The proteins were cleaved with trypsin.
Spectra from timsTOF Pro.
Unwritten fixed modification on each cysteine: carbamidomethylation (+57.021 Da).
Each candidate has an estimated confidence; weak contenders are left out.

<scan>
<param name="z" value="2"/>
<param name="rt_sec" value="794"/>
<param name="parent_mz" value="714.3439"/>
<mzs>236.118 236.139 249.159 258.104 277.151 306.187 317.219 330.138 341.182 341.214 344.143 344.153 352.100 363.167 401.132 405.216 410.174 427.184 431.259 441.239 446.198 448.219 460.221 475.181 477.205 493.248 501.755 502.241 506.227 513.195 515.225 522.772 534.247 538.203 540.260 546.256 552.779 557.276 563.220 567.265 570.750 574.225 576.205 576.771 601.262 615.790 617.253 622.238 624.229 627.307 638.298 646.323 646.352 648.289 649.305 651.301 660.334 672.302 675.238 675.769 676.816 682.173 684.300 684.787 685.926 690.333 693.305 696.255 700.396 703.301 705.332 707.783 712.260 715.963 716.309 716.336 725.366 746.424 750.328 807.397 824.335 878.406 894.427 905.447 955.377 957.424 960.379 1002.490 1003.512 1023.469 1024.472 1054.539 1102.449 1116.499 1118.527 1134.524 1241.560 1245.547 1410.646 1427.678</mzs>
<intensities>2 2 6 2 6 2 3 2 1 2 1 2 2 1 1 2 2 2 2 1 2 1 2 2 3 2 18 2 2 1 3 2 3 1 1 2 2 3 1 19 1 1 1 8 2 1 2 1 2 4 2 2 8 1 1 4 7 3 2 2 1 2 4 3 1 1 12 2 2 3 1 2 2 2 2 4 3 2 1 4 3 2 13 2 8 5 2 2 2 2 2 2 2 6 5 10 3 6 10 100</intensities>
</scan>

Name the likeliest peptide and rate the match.
YIQESFDNNGLK (prob. 99%)

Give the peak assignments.
y3 at 317.22, y4 at 431.26, y6 at 660.33, y7 at 807.40, y8 at 894.43, y9 at 1023.47, b2 at 277.15, b3 at 405.22, b4 at 534.25, y10-NH3 at 1134.52, y10-H2O++ at 567.27, a2 at 249.16, precursor-H2O++ at 705.33, precursor at 1427.68, y9 M+1 at 1024.47

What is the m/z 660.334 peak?
The ion y6 gives the peak at m/z 660.334; it corresponds to the last 6 residues (DNNGLK), charge 1+.

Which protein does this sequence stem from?
Putative zinc metalloprotease TRE2 (TRE2, Q08693), residues 201 to 212.

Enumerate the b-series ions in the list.
b2, b3 and b4.